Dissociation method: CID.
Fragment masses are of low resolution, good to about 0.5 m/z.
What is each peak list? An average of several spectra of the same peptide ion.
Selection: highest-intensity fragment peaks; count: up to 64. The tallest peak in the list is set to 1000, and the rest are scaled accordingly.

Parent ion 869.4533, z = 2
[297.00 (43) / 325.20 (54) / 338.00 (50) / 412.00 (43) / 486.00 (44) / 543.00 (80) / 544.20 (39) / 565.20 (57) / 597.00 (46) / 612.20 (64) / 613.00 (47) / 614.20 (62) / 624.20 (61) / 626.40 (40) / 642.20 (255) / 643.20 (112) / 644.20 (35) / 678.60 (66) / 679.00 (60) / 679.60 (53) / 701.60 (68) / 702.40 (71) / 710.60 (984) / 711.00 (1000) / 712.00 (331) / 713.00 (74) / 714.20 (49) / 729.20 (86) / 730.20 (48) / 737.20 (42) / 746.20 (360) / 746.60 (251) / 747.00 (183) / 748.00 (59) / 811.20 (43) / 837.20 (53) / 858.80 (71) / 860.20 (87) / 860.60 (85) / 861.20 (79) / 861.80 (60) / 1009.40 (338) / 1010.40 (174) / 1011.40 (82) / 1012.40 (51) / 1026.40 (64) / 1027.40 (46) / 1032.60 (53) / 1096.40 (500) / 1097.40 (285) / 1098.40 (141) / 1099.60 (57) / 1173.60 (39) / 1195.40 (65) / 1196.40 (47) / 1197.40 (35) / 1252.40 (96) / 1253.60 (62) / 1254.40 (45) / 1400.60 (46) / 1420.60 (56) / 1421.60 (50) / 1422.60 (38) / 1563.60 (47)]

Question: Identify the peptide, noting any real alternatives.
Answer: VFAPAGVSPTVM[Oxidation]NLYR
ID confidence: 99%

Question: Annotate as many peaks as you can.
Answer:
711.00 → y13 2+
1096.40 → y9
746.20 → y14 2+
1009.40 → y8
1097.40 → y9 isotope
642.20 → b7
1010.40 → y8 isotope
643.20 → b7 isotope
1252.40 → y11
860.20 → precursor-H2O 2+
729.20 → b8
543.00 → b6
1195.40 → y10
1026.40 → b11
614.20 → a7
1253.60 → y11 isotope
624.20 → b7-H2O
565.20 → y4
1420.60 → y13
1421.60 → y13 isotope
338.00 → y2
730.20 → b8 isotope
1563.60 → b15
1196.40 → y10 isotope
1027.40 → b11 isotope
1400.60 → b14
486.00 → b5
811.20 → y6
1173.60 → b12

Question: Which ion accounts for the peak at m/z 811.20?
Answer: m/z 811.20 is labelled y6, which refers to the last 6 residues (VMNLYR), charge 1+.